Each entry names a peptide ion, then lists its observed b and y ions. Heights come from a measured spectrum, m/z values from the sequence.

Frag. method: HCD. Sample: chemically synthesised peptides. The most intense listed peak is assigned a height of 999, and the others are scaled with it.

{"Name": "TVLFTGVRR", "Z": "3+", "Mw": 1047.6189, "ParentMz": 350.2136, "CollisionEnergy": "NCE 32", "ms2": [[175.119,552,"y1+"],[201.123,144,"b2+"],[215.648,5,"y3++"],[244.159,40,"y4++"],[294.682,170,"y5++"],[368.217,543,"y6++"],[424.759,999,"y7++"],[430.288,13,"y3+"],[474.293,102,"y8++"],[487.310,115,"y4+"],[562.324,28,"b5+"],[588.358,250,"y5+"],[718.413,226,"b7+"],[735.426,92,"y6+"],[848.510,7,"y7+"]]}

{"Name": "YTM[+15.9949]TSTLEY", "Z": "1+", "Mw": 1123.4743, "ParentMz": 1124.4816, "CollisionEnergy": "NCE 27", "ms2": [[265.118,104,"b2+"],[311.124,82,"y2+"],[412.154,634,"b3+"],[424.208,64,"y3+"],[513.201,999,"b4+"],[525.255,101,"y4+"],[600.233,249,"b5+"],[612.288,44,"y5+"],[701.281,262,"b6+"],[713.335,145,"y6+"],[814.365,312,"b7+"],[860.371,60,"y7+"],[943.408,370,"b8+"],[961.418,26,"y8+"]]}

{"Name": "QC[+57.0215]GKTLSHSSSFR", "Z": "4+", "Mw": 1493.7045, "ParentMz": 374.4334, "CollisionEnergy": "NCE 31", "ms2": [[175.119,999,"y1+"],[322.187,89,"y2+"],[360.675,312,"y6++"],[404.191,342,"y7++"],[460.733,148,"y8++"],[496.251,382,"y4+"],[511.257,210,"y9++"],[583.283,704,"y5+"],[720.342,109,"y6+"],[807.374,124,"y7+"]]}

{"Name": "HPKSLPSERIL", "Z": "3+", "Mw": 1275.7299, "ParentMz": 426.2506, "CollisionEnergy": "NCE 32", "ms2": [[132.102,37,"y1+"],[225.627,18,"b4++"],[235.119,230,"b2+"],[245.186,6,"y2+"],[282.169,66,"b5++"],[330.695,26,"b6++"],[357.711,480,"y6++"],[363.214,28,"b3+"],[401.287,78,"y3+"],[450.246,51,"b4+"],[516.783,21,"b9++"],[521.816,36,"y9++"],[530.330,181,"y4+"],[563.330,101,"b5+"],[570.343,79,"y10++"],[617.362,914,"y5+"],[714.414,999,"y6+"],[827.499,38,"y7+"],[914.531,146,"y8+"],[1042.625,18,"y9+"]]}

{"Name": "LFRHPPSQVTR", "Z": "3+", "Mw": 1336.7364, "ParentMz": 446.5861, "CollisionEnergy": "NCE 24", "ms2": [[175.119,24,"y1+"],[261.160,4,"b2+"],[276.167,10,"y2+"],[277.664,46,"b4++"],[326.190,44,"b5++"],[344.193,83,"y6++"],[374.716,20,"b6++"],[375.235,21,"y3+"],[392.719,999,"y7++"],[417.261,88,"b3+"],[418.232,30,"b7++"],[461.249,12,"y8++"],[482.262,25,"b8++"],[503.294,38,"y4+"],[531.796,17,"b9++"],[539.299,49,"y9++"],[554.320,501,"b4+"],[582.320,13,"b10++"],[590.326,76,"y5+"],[612.833,67,"y10++"],[651.373,5,"b5+"],[687.378,173,"y6+"],[784.431,45,"y7+"]]}

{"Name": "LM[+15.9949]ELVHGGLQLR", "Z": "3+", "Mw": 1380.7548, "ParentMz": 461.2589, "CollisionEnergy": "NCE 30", "ms2": [[175.119,90,"y1+"],[261.127,118,"b2+"],[288.203,55,"y2+"],[370.194,24,"b6++"],[390.169,254,"b3+"],[390.727,783,"y7++"],[398.705,5,"b7++"],[416.262,80,"y3+"],[427.215,5,"b8++"],[440.262,462,"y8++"],[496.804,128,"y9++"],[503.253,46,"b4+"],[529.346,39,"y4+"],[561.325,446,"y10++"],[586.367,179,"y5+"],[602.322,24,"b5+"],[634.843,674,"y11++"],[643.389,999,"y6+"],[780.448,609,"y7+"],[853.424,6,"b8+"],[879.516,183,"y8+"],[992.600,41,"y9+"]]}

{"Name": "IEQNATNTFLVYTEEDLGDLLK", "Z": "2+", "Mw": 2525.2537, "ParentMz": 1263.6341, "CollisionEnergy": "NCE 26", "ms2": [[147.113,27,"y1+"],[371.193,86,"b3+"],[545.329,125,"y5+"],[556.273,167,"b5+"],[658.413,150,"y6+"],[872.411,112,"b8+"],[902.483,52,"y8+"],[1019.479,87,"b9+"],[1031.526,167,"y9+"],[1132.563,519,"b10+"],[1132.573,519,"y10+"],[1231.632,77,"b11+"],[1295.637,999,"y11+"],[1394.695,535,"b12+"],[1394.705,535,"y12+"],[1507.789,440,"y13+"],[1654.857,307,"y14+"],[1755.905,132,"y15+"],[1869.948,156,"y16+"],[1970.996,225,"y17+"]]}